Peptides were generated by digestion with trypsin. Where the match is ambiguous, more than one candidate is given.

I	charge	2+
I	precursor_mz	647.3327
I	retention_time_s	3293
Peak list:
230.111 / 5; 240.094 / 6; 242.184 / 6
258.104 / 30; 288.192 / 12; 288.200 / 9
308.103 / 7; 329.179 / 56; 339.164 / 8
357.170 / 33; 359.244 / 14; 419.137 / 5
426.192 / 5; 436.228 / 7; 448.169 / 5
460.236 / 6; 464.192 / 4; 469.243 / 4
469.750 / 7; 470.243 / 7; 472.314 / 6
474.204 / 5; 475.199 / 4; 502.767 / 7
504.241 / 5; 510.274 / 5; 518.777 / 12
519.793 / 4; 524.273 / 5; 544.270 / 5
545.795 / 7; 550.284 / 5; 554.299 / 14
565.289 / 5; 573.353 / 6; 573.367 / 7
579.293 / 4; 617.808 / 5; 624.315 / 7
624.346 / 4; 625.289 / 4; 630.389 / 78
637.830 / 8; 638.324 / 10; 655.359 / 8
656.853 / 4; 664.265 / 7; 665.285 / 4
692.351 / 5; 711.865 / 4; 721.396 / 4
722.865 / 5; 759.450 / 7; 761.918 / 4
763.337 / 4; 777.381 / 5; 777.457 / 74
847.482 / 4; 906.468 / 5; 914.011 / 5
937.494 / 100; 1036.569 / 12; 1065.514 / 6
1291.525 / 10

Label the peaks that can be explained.
288.200 y2, 359.244 y3, 472.314 y4, 573.367 y5, 630.389 y6, 777.457 y7, 937.494 y8, 469.243 y8^2+, 1036.569 y9, 518.777 y9^2+, 554.299 y10^2+, 258.104 b3, 357.170 b4, 664.265 b6, 759.450 y7-H2O, 460.236 y8-H2O^2+, 510.274 y9-NH3^2+, 545.795 y10-NH3^2+, 240.094 b3-H2O, 339.164 b4-H2O, 230.111 a3, 329.179 a4, 638.324 parent-H2O^2+, 308.103 internal C[+57.0215]F, 464.192 internal VC[+57.0215]FG

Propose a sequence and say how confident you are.
ADAVC[+57.0215]FGTLALR
Match probability: 99%